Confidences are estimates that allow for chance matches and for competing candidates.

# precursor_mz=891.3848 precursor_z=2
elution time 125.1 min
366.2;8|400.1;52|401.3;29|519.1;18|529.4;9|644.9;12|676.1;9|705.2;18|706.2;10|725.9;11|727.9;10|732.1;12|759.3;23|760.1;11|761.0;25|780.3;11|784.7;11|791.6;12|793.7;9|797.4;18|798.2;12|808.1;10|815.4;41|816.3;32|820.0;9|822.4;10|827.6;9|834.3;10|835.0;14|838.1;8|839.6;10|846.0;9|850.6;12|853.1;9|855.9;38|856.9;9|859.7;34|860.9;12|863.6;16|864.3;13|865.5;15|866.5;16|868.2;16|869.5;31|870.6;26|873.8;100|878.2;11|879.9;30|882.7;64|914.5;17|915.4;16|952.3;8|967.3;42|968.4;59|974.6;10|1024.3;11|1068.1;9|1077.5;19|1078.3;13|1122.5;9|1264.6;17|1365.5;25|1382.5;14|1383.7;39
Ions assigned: 400.1 -> y3 +PQR | 529.4 -> y4 +E | 815.4 -> y8 | 914.5 -> y9 +V | 1077.5 -> y10 +Y | 519.1 -> b4 | 705.2 -> b6 +GE | 868.2 -> b7 +Y | 967.3 -> b8 +V | 1024.3 -> b9 +G | 1382.5 -> b13 | 882.7 -> prec-H2O++ | 706.2 -> b6 M+1
What it could be: {"[Acetyl]-M[Oxidation]ELSGEYVGGDGEPQR": "very strong, 99%"}
Precursor error: -1.3 ppm | Cleavages seen: 7 of 15 | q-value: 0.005 | Taxon: Rattus norvegicus | Precursor neutral mass: 1780.755 Da | Order taken from the database: M1-S4, G5-E6, G10-G12, P14-R16

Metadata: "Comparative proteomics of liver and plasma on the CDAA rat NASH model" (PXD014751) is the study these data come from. Source species: Rattus norvegicus. Protease: trypsin. Precursors were fragmented using CID; instrument: Orbitrap Fusion Lumos. Low-resolution MS/MS; allow 0.5 m/z on fragment masses.